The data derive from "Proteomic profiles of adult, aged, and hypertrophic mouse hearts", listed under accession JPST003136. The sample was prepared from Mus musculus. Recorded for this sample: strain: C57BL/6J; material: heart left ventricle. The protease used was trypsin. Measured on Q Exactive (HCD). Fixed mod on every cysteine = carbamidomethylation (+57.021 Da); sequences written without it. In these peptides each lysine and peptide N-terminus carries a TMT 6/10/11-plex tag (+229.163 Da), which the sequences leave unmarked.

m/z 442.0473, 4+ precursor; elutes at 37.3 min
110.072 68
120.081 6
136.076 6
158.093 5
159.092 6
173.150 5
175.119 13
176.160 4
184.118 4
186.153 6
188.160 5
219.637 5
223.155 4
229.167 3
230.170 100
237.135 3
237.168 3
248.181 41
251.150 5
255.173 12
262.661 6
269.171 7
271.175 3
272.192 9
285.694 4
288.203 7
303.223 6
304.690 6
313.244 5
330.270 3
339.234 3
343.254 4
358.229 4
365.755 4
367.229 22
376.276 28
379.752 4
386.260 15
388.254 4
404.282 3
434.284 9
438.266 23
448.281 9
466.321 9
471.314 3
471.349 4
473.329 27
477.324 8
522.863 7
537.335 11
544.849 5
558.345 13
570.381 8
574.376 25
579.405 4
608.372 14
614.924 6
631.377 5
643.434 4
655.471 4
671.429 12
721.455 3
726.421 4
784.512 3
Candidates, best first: {"HAVALLKPTK": "99%"}
PTMs: only the fixed ones
Molecular formula: C74[13C]12H148N17[15N]3O18
Mass error: +0.4 ppm
Bonds covered: 9 of 9
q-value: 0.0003
Protein: Ubiquinone biosynthesis monooxygenase COQ6, mitochondrial (Coq6, Q8R1S0)
Protein's organism: Mus musculus
Residues the ladder does not order: none
Matched peaks: 110.072 immonium H, 184.118 b1++, 219.637 b2++, 230.170 whole tag, 269.171 b3++, 304.690 b4++, 339.234 a1+, 367.229 b1+, 376.276 y1+, 438.266 b2+, 466.321 y4++, 477.324 y2+, 522.863 y5++, 537.335 b3+, 574.376 y3+, 579.405 y6++, 608.372 b4+, 614.924 y7++, 655.471 int(ALLK), 721.455 b5+